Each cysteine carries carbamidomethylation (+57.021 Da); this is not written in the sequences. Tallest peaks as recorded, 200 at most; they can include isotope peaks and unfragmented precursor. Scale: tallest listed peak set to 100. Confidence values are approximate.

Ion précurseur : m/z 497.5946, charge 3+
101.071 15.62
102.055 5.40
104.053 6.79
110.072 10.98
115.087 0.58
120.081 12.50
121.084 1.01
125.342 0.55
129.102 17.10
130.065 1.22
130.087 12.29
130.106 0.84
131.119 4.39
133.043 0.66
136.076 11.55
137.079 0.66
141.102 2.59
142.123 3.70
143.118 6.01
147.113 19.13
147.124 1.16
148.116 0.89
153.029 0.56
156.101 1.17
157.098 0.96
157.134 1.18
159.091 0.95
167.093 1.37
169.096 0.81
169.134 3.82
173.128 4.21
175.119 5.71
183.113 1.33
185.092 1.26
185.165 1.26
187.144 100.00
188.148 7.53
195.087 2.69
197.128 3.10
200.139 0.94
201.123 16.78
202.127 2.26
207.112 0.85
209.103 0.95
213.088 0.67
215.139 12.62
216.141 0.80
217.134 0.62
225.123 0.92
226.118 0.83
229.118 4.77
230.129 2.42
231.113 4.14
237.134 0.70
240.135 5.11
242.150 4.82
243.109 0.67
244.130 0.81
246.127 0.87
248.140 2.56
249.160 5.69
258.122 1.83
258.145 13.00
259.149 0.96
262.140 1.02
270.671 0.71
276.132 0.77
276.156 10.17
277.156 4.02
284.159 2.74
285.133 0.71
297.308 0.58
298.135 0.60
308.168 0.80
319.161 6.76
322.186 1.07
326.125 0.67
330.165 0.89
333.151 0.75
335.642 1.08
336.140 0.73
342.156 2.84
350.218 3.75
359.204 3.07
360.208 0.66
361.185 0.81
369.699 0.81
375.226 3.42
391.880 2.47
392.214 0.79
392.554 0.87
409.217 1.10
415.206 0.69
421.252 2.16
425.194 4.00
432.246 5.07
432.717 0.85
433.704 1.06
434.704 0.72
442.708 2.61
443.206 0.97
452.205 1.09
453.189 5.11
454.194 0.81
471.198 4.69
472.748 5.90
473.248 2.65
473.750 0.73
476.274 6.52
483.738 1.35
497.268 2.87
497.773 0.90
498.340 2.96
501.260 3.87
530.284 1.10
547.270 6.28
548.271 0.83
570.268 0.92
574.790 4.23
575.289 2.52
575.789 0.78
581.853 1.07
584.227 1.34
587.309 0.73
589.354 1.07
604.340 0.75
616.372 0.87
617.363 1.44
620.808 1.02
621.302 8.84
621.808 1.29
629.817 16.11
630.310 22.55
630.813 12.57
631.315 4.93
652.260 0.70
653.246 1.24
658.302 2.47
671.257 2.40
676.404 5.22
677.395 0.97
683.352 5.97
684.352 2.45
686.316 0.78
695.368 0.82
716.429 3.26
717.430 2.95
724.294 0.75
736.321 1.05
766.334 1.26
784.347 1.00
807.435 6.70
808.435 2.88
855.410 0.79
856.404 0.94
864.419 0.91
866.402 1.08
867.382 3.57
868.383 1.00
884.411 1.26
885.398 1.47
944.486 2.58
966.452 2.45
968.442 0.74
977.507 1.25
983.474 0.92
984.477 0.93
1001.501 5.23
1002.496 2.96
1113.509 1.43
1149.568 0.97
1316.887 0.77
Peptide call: TLQFGHMSITVEK
Posterior probability: 99%
Also possible: -
Modified residues: none; Elemental formula: C66H107N17O20S; Bond coverage: 11 of 12; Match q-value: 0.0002; Observed mass: 1489.762 Da; Stretches of unproven order: M7-S8
Interpreted peaks: a2 (187.144), y11-NH3 2+ (630.310), y1 (147.113), y1-H2O (129.102), int SI (201.123), y11-H2O 2+ (629.817), imm Q (101.071), y2-H2O (258.145), b2 (215.139), y11-NH3 2+ iso1 (630.813), imm F (120.081), y1-NH3 (130.087), imm H (110.072), y2 (276.156), a2 iso1 (188.148), imm M (104.053), y7 (807.435), y4 (476.274), y8 2+ (472.748), imm E (102.055), y9 (1001.501), y11-NH3 2+ iso2 (631.315), int LQ (242.150), int VE (229.118), y10 2+ (574.790), int SI-CO (173.128), y9 2+ (501.260), y3 (375.226), b2-H2O (197.128), y9 iso1 (1002.496), y7 iso1 (808.435), int FGH (342.156), int GH (195.087), y8 2+ iso1 (473.248), b8-H2O 2+ (442.708), y8 (944.486), y10 2+ iso1 (575.289), y4-NH3 2+ (230.129), int SI iso1 (202.127), b8-NH3 (885.398), int GH-CO (167.093), int SI-H2O (183.113), b8-H2O (884.411), y5 (589.354), imm F iso1 (121.084), b8-H2O 2+ iso1 (443.206), y2-H2O iso1 (259.149), y9-NH3 (984.477), int TVE (330.165), y1 iso1 (148.116), y1-H2O iso1 (130.106), y12 2+ (695.368), b2 iso1 (216.141), y10 2+ iso2 (575.789), y8 2+ iso2 (473.750)

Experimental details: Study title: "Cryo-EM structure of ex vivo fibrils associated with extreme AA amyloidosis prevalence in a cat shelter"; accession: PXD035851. Sample source (organism): Felis catus. Experimental condition: strain: domestic short hair; material: kidney; health: AA amyloidosis with renal failure; setting: animal shelter. Enzyme: trypsin. Spectra were recorded on Q Exactive using HCD fragmentation.